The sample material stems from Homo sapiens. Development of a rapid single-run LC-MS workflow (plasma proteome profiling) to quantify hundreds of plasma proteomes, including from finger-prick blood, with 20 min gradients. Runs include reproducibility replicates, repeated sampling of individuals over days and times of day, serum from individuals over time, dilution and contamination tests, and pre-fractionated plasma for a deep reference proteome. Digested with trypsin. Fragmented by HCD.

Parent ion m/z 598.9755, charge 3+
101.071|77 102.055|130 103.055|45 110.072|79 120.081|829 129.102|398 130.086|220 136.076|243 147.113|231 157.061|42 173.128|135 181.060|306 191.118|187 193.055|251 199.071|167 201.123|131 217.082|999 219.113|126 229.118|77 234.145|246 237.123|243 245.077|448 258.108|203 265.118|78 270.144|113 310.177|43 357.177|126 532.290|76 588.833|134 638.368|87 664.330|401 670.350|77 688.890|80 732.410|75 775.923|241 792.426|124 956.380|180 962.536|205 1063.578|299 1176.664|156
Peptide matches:
1) DESSTVLTGLKPGEAYK, 0.99
Intensity explained: 61% | Backbone bonds with an ion: 11 of 16 | From protein: Tenascin-N (TNN, Q9UQP3) | Species: Homo sapiens | Order not shown by the fragments: D1-E2, G9-L10, P12-A15
Fragment assignments: 102.055 [immonium E] | 129.102 [y1-18] | 130.086 [y1-17] | 136.076 [immonium Y] | 147.113 [y1] | 173.128 [int TV-28] | 201.123 [int TV] | 217.082 [a2] | 245.077 [b2] | 258.108 [int GEA] | 310.177 [y2] | 532.290 [y10^2+] | 588.833 [y11^2+] | 638.368 [y12^2+] | 664.330 [y6] | 688.890 [y13^2+] | 732.410 [y14^2+] | 775.923 [y15^2+] | 792.426 [y7] | 962.536 [y9] | 1063.578 [y10] | 1176.664 [y11]